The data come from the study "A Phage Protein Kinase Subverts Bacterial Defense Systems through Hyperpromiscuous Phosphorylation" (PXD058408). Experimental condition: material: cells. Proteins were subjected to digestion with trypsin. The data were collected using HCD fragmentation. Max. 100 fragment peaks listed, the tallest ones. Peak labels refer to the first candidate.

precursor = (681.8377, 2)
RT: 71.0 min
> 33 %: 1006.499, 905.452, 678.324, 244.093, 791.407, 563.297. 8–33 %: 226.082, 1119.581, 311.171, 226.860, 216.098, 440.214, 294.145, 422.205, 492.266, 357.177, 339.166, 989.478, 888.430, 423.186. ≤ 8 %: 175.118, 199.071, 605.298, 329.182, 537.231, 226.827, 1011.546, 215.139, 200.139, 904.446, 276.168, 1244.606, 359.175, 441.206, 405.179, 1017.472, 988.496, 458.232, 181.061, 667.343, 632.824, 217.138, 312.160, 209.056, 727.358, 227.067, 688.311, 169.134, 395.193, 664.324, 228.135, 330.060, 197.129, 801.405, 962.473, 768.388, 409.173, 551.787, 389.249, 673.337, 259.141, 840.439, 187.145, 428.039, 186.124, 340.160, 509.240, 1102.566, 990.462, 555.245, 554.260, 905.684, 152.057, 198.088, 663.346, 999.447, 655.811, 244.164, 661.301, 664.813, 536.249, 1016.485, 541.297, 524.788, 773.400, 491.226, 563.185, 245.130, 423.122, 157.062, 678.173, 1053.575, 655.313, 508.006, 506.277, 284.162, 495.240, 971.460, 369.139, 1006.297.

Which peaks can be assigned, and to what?
y1 175.118, y2 276.168, y3 389.249, y4 492.266, y5 563.297, y6 678.324, y7 791.407, y8 905.452, y9 1006.499, y10 1119.581, b2 244.093, b3 357.177, y2-17 259.141, y6-17 661.301, y7-18 773.400, y8-17 888.430, y9-18 988.496, y9-17 989.478, y9-17(2+) 495.240, y10-17 1102.566, y10-17(2+) 551.787, b2-18 226.082, b2-17 227.067, b3-18 339.166, b4-18 440.214, b5-18 554.260, b5-17 555.245, b6-18 667.343, a2 216.098, a3 329.182, int(IT-28) 187.145, int(IT-18) 197.129, int(NI-28) 200.139, int(IT) 215.139, int(NI) 228.135

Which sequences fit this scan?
{"ENITNLDACITR": "99%"}

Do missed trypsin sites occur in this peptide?
Missed sites: 0.

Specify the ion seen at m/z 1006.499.
What appears at m/z 1006.499 is y9, namely the last 9 residues (TNLDACITR), charge 1+.

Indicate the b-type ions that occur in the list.
b2 and b3.